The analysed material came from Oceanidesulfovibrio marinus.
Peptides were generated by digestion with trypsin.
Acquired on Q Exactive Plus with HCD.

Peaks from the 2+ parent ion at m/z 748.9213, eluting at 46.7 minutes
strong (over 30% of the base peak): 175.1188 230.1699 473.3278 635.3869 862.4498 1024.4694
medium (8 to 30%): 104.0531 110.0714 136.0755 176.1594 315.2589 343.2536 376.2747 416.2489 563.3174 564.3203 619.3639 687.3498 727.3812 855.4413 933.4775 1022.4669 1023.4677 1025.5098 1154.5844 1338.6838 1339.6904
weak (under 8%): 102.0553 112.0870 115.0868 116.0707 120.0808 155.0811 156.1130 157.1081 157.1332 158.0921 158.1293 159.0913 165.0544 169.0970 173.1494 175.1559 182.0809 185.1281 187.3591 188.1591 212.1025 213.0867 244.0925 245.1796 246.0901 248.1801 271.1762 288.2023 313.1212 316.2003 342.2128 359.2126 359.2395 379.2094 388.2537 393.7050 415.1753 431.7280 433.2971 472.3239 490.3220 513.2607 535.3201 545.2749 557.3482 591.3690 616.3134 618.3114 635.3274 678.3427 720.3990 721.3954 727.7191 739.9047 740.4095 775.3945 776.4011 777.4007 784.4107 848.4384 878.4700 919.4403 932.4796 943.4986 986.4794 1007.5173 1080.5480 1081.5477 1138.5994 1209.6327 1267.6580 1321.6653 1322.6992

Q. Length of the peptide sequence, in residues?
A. 10 residues long.

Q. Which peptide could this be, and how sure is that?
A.
* (tmt)-LFEQDYIALR, 0.99

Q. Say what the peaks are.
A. imm. E at 102.0553; imm. R-NH3 at 112.0870; imm. F at 120.0808; imm. Y at 136.0755; y1-H2O at 157.1081; y1-NH3 at 158.0921; y1 at 175.1188; cleaved tag at 230.1699; y2-NH3 at 271.1762; y2 at 288.2023; a1 at 315.2589; y3-NH3 at 342.2128; b1 at 343.2536; y3 at 359.2395; y4 at 472.3239; b2 at 490.3220; a3 at 591.3690; b3 at 619.3639; y5 at 635.3869; precursor-NH3 2+ at 740.4095; b5 at 862.4498; y7 at 878.4700; y8 at 1007.5173; b6 at 1025.5098; b7 at 1138.5994; y9 at 1154.5844; b8 at 1209.6327

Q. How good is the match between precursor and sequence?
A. Referenced to the computed m/z of 748.9192, the error is +2.9 ppm.

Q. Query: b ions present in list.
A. b1, b2, b3, b5, b6, b7 and b8.